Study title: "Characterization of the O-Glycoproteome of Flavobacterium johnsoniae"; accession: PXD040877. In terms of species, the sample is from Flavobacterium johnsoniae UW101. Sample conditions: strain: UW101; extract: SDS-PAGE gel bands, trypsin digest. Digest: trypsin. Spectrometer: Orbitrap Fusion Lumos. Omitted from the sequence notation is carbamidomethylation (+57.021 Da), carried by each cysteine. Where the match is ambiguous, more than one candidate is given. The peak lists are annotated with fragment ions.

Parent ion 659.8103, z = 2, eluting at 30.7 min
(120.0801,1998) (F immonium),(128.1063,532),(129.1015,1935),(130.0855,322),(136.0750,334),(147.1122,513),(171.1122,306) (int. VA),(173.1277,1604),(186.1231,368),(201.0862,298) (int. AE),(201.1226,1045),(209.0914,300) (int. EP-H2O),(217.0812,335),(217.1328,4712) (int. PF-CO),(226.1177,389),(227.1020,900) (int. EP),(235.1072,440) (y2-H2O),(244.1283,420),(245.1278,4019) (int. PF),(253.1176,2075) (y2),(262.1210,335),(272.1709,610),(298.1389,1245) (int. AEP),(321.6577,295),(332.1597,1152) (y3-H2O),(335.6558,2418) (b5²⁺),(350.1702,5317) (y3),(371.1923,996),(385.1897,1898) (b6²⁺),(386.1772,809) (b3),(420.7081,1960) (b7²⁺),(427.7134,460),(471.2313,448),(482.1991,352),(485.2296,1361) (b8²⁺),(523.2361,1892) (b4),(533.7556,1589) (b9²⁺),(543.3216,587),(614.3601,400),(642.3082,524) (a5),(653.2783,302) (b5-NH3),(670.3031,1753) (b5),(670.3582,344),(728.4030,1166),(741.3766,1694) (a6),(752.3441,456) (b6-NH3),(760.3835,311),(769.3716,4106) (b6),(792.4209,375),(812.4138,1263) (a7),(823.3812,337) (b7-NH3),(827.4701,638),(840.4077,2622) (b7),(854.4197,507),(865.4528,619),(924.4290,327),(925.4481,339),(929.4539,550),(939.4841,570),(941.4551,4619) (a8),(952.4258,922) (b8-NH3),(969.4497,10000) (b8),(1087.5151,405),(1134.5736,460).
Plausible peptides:
- NRDHFVAEPFS: 99%
Mods: none
Precursor error: -3.1 ppm
Bonds covered: 7 of 10
Source protein: NADH-quinone oxidoreductase subunit F (nuoF, A5FKK2)
Location: 434-444
Peptide ends: one end was not made by the enzyme